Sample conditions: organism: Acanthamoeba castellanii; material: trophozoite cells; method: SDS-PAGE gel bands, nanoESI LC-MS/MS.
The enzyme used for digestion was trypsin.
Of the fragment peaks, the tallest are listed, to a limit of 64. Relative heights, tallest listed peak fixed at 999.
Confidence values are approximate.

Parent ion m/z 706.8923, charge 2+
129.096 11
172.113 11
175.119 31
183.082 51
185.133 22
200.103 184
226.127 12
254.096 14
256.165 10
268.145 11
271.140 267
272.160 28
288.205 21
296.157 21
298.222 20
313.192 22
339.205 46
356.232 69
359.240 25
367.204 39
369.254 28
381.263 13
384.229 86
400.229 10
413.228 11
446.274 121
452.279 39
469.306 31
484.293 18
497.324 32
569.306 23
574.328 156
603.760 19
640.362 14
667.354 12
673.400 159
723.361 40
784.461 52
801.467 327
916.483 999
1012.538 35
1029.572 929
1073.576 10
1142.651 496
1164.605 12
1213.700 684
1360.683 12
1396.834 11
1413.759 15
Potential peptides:
1. AQALLDQVQSALR	99%
Molecular formula: C60H105N19O20
Mass error: -5.9 ppm
Explained intensity: 88%
Bond coverage: 11 of 12
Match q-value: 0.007
Observed mass: 1411.770 Da
Residues whose order the peaks leave open: A1-Q2
Peak labels:
175.119,y(1)
288.205,y(2)
359.240,y(3)
446.274,y(4)
574.328,y(5)
673.400,y(6)
801.467,y(7)
916.483,y(8)
1029.572,y(9)
1142.651,y(10)
1213.700,y(11)
200.103,b(2)
271.140,b(3)
384.229,b(4)
1012.538,y(9)-NH3
367.204,b(4)-NH3
723.361,b(7)-NH3
356.232,a(4)
272.160,internal SAL